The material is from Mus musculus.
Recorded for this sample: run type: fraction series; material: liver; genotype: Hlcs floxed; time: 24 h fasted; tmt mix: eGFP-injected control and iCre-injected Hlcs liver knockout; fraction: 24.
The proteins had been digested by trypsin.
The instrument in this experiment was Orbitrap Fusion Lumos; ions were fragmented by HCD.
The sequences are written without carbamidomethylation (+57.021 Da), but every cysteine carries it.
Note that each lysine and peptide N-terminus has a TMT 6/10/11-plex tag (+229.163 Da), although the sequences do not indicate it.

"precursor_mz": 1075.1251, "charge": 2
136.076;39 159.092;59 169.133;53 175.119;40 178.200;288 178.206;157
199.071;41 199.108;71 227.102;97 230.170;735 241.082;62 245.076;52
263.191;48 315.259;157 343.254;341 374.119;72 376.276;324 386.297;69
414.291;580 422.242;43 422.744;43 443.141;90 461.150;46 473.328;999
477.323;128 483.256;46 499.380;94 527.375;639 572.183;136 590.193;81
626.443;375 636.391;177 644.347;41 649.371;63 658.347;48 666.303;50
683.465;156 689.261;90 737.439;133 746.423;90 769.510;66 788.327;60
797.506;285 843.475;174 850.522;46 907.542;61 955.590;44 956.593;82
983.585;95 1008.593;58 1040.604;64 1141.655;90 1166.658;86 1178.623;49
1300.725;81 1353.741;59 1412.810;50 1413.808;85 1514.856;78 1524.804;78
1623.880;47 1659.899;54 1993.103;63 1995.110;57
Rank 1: LALVGNWGTTGLTYPK
Est. probability: 99%
Formula: C95[13C]8H163N21[15N]2O26
Bonds covered: 15 of 15
Protein match: Dysferlin (Dysf, Q9ESD7)
Residues: 898-913
Organism: Mus musculus
Observed mass: 2148.236 Da
Residues the ladder does not order: none
Explained peaks: immonium Y = 136.076, immonium W = 159.092, cleaved tag = 230.170, a1 = 315.259, b1 = 343.254, y1 = 376.276, a2 = 386.297, b2 = 414.291, y2 = 473.328, a3 = 499.380, b3 = 527.375, b4 = 626.443, y3 = 636.391, b5 = 683.465, y4 = 737.439, a6 = 769.510, b6 = 797.506, y5 = 850.522, y6 = 907.542, a7 = 955.590, b7 = 983.585, y7 = 1008.593, b8 = 1040.604, b9 = 1141.655, y9 = 1166.658, b12 = 1412.810, b12 isotope = 1413.808, b14-NH3 = 1659.899